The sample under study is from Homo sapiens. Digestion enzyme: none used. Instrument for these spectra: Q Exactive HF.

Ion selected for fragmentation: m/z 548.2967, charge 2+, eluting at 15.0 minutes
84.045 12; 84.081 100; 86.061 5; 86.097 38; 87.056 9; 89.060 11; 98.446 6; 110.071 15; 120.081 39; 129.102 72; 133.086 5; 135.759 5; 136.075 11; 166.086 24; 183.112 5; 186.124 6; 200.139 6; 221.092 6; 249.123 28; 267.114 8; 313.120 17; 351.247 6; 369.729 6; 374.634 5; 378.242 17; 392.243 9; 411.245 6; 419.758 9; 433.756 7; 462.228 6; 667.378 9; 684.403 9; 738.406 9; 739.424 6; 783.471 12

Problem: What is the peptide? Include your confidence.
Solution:
- KAKELNVM(ox)F (confidence 99%)

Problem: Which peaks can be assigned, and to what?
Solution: [(84.081, "K-17 immonium"), (120.081, "F immonium"), (86.097, "L/I immonium"), (249.123, "y2-64"), (166.086, "y1"), (313.120, "y2"), (783.471, "b7"), (84.045, "E-18 immonium"), (667.378, "b6-17"), (87.056, "N immonium"), (392.243, "b7(2+)"), (684.403, "b6"), (200.139, "b2"), (183.112, "b2-17")]

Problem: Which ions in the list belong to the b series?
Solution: b2, b6 and b7.